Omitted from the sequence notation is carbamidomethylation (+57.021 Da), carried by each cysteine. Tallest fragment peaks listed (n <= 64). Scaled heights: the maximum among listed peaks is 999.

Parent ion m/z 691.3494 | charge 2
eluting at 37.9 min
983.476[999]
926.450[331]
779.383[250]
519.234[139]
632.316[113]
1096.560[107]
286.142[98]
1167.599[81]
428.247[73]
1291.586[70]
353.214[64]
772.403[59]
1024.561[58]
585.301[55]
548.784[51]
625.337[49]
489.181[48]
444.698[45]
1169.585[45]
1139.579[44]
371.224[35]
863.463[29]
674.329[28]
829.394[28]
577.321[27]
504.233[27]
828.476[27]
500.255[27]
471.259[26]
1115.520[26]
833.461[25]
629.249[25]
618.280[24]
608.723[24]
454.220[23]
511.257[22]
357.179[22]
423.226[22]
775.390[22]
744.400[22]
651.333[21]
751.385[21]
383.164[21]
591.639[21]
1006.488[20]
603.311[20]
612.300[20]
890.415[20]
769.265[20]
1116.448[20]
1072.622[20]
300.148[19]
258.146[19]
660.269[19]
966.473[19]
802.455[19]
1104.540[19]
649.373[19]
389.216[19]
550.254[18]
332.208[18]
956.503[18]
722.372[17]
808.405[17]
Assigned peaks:
* 519.234 = y5
* 632.316 = y6 +L
* 779.383 = y7 +F
* 926.450 = y8 +F
* 983.476 = y9 +G
* 1096.560 = y10 +I
* 548.784 = y10^2
* 1167.599 = y11 +A
* 286.142 = b3 +VDA
* 603.311 = b6 +IGF
* 863.463 = b8 +FL
* 585.301 = b6-18
* 258.146 = a3
* 389.216 = AIGF internal
Best candidate: VDAIGFFLGGEEK
Reliability: 0.99
Modified residues: none; Chemical formula: C64H96N14O20; Calculated mass: 1380.6925 Da; Precursor error: -6.0 ppm; Share of listed intensity explained: 62%; Bond coverage: 7 of 12; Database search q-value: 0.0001; Protein match: TPR-like protein (PDIGIT_LOCUS12166, A0A9W4UQ09); Species: Periconia digitata; Peptide ends: one end was not made by the enzyme; Order not shown by the fragments: V1-D2, G9-K13

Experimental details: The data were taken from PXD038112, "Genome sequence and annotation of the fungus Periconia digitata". The sample was obtained from Periconia digitata. Recorded for this sample: strain: Y3 (CNCM I-4278); material: mycelium. Digestion was done with trypsin. Acquired on timsTOF Pro.